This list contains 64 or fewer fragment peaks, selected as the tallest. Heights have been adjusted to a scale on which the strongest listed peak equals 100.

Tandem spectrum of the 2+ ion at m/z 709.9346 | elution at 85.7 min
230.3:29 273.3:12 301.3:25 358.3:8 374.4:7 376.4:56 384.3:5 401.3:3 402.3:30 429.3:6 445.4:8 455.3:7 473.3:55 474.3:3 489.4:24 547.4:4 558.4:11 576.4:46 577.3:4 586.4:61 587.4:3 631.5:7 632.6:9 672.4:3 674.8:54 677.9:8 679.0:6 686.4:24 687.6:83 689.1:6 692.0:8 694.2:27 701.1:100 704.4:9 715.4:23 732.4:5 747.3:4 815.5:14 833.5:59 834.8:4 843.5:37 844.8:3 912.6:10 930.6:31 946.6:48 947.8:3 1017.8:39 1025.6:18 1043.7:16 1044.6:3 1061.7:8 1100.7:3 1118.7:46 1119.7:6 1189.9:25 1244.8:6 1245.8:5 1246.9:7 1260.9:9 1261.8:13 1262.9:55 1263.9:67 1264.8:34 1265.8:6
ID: [TMT6plex]-ATALEQSLK[TMT6plex]
Probability: 0.99
Alternatives: none found
Theoretical neutral mass: 1417.8546 Da; Share of listed intensity explained: 63%; Cleavages seen: 8 of 8; Source protein: Uncharacterized protein (PAPYR_3173, A0ABQ8US47); Position in protein: 66-74; Neutral mass: 1417.855 Da; Residues whose order the peaks leave open: none
Assignments: [(273.3, "a1"), (301.3, "b1"), (358.3, "y1-H2O"), (374.4, "a2"), (376.4, "y1"), (384.3, "b2-H2O"), (402.3, "b2"), (445.4, "a3"), (455.3, "b3-H2O"), (473.3, "b3"), (474.3, "b3 isotope"), (489.4, "y2"), (558.4, "y3-H2O or a4"), (576.4, "y3"), (577.3, "y3 isotope"), (586.4, "b4"), (587.4, "b4 isotope"), (686.4, "y4-H2O"), (701.1, "prec-H2O^2+"), (704.4, "y4"), (715.4, "b5"), (815.5, "y5-H2O or a6"), (833.5, "y5"), (843.5, "b6"), (912.6, "b7-H2O"), (930.6, "b7"), (946.6, "y6"), (947.8, "y6 isotope"), (1017.8, "y7"), (1025.6, "b8-H2O"), (1043.7, "b8"), (1044.6, "b8 isotope"), (1100.7, "y8-H2O"), (1118.7, "y8"), (1119.7, "y8 isotope")]

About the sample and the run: Species: Paratrimastix pyriformis. The sample: material: cells; tmt channels: differential centrifugation subcellular fractions (LOPIT). Protease used: trypsin. Peptides were fragmented with CID and the spectra were recorded on Orbitrap Fusion. Fragments were measured at unit resolution, so match them within 0.5 m/z.